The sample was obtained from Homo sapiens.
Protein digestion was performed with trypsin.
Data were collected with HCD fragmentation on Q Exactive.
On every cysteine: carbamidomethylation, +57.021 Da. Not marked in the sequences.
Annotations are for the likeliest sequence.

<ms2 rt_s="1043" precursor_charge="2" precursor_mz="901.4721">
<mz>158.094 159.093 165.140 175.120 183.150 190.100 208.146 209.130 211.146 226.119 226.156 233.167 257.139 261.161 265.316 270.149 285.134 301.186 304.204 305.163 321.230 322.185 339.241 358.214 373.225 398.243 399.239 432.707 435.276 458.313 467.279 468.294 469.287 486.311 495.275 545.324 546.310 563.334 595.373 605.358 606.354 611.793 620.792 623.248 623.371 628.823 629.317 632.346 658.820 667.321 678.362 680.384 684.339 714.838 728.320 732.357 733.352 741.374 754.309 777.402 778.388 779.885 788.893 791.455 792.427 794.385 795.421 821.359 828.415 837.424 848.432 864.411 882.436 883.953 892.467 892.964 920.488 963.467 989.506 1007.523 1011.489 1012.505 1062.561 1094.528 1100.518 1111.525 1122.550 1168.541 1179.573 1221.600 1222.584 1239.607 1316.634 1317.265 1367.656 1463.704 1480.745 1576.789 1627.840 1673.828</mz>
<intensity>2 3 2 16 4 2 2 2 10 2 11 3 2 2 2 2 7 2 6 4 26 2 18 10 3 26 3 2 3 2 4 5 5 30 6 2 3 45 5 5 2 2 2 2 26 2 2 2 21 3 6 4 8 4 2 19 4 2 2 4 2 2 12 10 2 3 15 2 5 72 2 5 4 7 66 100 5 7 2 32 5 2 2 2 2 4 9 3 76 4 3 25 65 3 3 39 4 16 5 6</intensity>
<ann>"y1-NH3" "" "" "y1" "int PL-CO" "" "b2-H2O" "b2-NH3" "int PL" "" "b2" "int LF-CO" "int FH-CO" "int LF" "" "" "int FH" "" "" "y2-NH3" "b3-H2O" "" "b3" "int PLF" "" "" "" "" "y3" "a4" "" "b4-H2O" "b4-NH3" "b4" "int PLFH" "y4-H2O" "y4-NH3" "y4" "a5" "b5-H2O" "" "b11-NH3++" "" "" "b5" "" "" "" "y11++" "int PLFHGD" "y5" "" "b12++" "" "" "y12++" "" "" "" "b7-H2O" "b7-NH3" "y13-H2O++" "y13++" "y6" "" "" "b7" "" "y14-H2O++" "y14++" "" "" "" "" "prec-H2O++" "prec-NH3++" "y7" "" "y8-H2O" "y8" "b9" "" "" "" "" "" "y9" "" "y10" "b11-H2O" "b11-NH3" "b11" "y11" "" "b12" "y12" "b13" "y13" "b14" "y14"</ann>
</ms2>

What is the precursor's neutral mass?
1800.930 Da, the result of (m/z minus 1.00728) times 2.

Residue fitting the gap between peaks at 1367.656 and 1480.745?
The two peaks differ by 113.089; this matches leucine or isoleucine (L/I), residue mass 113.084.

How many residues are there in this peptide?
15 amino acid residues.

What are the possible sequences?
{"KPLFHGDSEIDQLFR": "99%"}

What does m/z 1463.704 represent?
The peak at m/z 1463.704 belongs to y12, i.e. the last 12 residues (FHGDSEIDQLFR), charge 1+.

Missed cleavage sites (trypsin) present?
None were missed.

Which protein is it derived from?
Cyclin-dependent kinase 1 (CDK1, P06493), residues 201 to 215.

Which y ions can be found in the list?
y1, y3, y4, y5, y6, y7, y8, y9, y10, y11, y12, y13 and y14.